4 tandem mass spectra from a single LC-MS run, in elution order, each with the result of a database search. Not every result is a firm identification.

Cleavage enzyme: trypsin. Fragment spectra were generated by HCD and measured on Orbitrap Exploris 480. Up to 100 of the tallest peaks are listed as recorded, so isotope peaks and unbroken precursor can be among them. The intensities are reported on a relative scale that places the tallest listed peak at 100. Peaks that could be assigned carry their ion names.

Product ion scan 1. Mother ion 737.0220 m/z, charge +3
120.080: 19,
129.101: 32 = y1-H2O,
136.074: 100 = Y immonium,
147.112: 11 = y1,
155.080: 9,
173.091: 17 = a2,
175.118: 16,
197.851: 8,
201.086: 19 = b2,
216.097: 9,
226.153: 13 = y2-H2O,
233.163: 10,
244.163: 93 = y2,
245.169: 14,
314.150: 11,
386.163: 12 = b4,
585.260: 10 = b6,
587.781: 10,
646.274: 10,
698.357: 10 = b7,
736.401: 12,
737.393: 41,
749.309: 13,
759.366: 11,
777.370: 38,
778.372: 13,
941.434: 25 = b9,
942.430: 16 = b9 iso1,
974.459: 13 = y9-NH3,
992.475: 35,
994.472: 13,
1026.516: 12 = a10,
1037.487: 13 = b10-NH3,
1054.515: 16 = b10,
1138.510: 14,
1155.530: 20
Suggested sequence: AEGQQALDQLYTQ(+0.98)LSAMDPK selected as M+1
Reliability: moderate, 75%
Next best: AEGQQALDQLYTQLSAMDPK selected as M+2 - very weak, 15%; something unlisted - very weak, 10%

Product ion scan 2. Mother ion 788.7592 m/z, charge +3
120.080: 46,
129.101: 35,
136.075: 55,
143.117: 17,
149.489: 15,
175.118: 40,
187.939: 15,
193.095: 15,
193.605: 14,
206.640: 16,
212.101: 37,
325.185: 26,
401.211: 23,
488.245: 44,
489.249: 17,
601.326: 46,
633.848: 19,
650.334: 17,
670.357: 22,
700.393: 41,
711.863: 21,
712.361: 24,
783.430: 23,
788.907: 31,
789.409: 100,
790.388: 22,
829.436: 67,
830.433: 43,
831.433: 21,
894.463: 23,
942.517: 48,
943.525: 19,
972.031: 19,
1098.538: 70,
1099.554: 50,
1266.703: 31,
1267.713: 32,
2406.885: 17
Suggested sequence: no reliable match

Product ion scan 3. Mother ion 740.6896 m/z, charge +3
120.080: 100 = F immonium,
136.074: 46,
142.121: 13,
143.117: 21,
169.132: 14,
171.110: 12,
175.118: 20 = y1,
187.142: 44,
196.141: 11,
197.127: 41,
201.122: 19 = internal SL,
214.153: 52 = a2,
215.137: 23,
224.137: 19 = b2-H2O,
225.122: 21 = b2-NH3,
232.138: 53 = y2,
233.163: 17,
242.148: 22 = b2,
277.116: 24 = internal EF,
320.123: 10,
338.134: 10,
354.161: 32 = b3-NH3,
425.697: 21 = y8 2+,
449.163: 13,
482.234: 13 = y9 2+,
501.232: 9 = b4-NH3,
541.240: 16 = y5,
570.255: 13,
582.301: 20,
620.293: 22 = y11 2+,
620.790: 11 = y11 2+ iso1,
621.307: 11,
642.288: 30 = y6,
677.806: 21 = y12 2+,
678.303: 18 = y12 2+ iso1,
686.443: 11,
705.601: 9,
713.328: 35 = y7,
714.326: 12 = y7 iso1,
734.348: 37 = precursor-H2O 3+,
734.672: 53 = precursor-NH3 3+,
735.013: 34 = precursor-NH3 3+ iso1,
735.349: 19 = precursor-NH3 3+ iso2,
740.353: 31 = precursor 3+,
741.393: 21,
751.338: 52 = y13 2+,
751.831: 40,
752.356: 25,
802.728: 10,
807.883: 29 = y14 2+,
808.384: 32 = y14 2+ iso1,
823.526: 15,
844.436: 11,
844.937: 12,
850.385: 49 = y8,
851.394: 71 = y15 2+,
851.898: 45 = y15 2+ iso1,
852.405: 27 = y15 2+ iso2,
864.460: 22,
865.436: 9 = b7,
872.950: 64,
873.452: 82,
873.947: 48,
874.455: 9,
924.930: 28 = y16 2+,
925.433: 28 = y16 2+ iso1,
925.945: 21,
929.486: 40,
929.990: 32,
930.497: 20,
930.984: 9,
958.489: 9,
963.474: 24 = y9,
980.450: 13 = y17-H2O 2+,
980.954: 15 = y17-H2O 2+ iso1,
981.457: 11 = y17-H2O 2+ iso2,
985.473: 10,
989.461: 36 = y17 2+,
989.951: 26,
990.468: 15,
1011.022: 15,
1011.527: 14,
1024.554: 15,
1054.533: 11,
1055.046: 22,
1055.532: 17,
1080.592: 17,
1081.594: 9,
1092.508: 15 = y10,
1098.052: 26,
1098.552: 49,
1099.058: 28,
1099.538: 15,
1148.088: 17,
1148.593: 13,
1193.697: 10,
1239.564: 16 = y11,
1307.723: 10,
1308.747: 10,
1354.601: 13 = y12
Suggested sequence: QLEFSLFDFELHATHGDGR selected as M+1
Reliability: very strong, 99%
Calculated monoisotopic mass: 2218.0443 Da; Residues the ladder does not order: Q1-L2, H15-D17

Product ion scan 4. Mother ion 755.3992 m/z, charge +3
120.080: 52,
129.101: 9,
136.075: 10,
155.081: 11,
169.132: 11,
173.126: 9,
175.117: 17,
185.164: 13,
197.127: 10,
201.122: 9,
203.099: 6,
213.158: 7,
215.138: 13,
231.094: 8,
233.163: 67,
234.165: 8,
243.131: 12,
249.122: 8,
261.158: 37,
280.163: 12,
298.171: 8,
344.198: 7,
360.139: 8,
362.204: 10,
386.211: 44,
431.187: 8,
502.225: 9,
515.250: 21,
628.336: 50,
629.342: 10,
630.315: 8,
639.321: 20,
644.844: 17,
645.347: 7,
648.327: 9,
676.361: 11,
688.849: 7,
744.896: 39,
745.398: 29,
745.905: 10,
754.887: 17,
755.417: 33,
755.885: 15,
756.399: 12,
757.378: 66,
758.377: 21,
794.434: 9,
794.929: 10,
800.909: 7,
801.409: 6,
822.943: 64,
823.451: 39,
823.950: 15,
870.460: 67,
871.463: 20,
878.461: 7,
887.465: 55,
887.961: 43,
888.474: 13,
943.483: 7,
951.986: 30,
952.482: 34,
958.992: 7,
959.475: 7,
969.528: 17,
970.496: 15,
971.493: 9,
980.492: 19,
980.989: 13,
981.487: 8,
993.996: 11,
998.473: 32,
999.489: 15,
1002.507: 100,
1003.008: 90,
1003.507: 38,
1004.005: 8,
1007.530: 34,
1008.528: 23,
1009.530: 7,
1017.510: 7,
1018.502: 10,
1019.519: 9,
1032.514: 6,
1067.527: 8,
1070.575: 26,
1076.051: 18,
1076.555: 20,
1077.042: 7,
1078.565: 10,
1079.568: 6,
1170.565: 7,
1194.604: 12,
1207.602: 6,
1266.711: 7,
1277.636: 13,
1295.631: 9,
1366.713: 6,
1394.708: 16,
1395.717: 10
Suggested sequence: no reliable match